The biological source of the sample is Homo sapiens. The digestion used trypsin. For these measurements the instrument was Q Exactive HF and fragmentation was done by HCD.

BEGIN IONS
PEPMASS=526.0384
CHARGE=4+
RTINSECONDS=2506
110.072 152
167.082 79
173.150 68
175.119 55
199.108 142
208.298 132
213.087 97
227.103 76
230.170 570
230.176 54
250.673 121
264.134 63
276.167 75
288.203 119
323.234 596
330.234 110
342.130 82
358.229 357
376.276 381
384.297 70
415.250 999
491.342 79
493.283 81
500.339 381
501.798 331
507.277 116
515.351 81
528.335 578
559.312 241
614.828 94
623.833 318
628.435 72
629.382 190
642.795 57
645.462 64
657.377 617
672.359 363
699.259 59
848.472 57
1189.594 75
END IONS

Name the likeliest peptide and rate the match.
[TMT6plex]-QGIETPEDQNDLRK[TMT6plex]
ID confidence: almost certain

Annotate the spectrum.
  415.250 b2
  657.377 b4
  323.234 y3++
  528.335 b3
  230.170 intact tag
  500.339 a3
  376.276 y1
  672.359 y9++
  358.229 b1
  501.798 y6++
  623.833 y8++
  559.312 y7++
  629.382 a4
  199.108 int(TP)
  330.234 a1
  614.828 y8-H2O++
  342.130 int(PED)
  493.283 y6-NH3++
  515.351 y2-NH3
  227.103 int(PE)
  628.435 y3-NH3
  645.462 y3
  699.259 int(PEDQND)

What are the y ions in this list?
y1, y3, y6, y7, y8 and y9.

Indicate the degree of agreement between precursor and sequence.
Since the calculated m/z is 526.0377, the error works out to +1.3 ppm.